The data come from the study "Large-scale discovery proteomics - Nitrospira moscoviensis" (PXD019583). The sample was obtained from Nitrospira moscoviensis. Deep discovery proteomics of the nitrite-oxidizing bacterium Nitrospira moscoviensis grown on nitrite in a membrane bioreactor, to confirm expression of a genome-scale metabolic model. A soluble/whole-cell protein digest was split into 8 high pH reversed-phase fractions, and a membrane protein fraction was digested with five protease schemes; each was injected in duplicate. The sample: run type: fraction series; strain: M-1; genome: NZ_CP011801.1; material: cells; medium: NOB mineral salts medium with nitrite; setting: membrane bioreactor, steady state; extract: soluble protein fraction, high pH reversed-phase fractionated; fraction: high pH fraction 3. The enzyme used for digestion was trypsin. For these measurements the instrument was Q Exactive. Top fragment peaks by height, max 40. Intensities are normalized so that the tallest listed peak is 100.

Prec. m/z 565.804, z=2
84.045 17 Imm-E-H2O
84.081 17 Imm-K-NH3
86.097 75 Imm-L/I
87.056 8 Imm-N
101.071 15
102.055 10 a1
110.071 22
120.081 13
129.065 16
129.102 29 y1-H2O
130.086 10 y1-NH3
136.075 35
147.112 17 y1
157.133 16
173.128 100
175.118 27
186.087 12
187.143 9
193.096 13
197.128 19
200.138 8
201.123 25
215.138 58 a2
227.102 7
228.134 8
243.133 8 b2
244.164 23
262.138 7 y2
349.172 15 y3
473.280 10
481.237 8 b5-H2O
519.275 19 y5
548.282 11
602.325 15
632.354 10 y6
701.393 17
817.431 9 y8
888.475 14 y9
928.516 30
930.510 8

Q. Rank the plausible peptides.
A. EIANALGLSDK (prob. 0.99)
Probable second peptide in the scan: TVGGLVEANIR [z=2] - y1 175.118, b2 201.123, y4 473.280, y5 602.325, y6 701.393, y9 928.516